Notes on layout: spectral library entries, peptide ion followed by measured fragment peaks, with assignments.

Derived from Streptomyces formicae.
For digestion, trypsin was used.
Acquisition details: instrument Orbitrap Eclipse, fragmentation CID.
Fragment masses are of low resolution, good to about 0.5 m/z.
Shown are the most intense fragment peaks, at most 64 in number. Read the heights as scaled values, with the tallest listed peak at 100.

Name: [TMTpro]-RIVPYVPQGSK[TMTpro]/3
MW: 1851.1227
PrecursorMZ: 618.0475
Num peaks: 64
226.10 9 y(1)++
353.21 5
367.23 6
369.17 5
370.19 6
401.67 9
402.16 14
402.69 5
410.41 13
410.78 98 y(5)++
411.25 27
451.29 12 y(1)
453.27 8
467.28 13 b(5)++
467.76 6
470.24 30
471.24 72
480.84 5
496.25 28
497.22 84
502.90 22
505.28 37
516.84 100 b(6)++
517.40 24
538.39 7 y(2)
560.27 6
565.34 8 b(7)++
566.08 5
573.80 5
574.33 8 b(2)
590.35 19 y(8)++
595.38 55 y(3)
596.45 9 y(3) isotope
600.37 26
601.30 6
608.76 8
609.26 9
612.21 7 precursor-H2O+++
629.38 15 b(8)++
629.89 7
657.98 7 b(9)++
701.31 8
707.42 5
723.41 11 y(4)
811.14 5
811.99 5
820.47 69 y(5)
821.38 16 y(5) isotope
839.40 5
845.88 5
846.41 43
846.93 37
847.42 16
847.94 39
848.49 38
848.97 20
849.49 18
850.04 6
933.46 11 b(5)
1004.67 15
1005.64 5
1015.60 5 b(6)-NH3
1032.67 99 b(6)
1033.66 37 b(6) isotope
ID confidence: 99%

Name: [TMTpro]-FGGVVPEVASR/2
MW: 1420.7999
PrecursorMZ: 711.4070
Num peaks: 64
424.28 8 a(1)
425.29 8
432.16 19 y(4)
433.21 17
451.36 11
452.32 48 b(1)
453.31 10 b(1) isotope
508.25 6
509.28 10 b(2)
544.21 6 y(5)-NH3
566.37 6 b(3)
576.28 7
641.17 10
642.68 11
655.28 17
658.34 28 y(6)
659.38 50
660.03 9
665.36 17 b(4)
666.31 15
676.17 11
676.79 77
677.30 19
684.33 12
685.22 9
685.87 10
690.48 12
690.98 15
693.85 13
694.30 12
696.90 17
697.37 19
700.27 11
702.85 63 precursor-H2O++
703.36 20
757.29 16 y(7)
758.37 11
764.51 45 b(5)
765.44 49
822.16 5
830.95 5
913.41 8 y(9)
914.56 15
915.37 8
954.54 5
970.57 25 y(10)
971.49 66
972.51 7
990.56 21 b(7)
991.51 26
1090.54 11
1118.49 7
1192.61 5
1193.58 19
1248.65 6
1261.67 16
1262.64 100
1263.61 18
1264.59 36
1265.18 10
1265.65 91
1266.68 60
1267.66 48
1268.60 45
ID confidence: 99%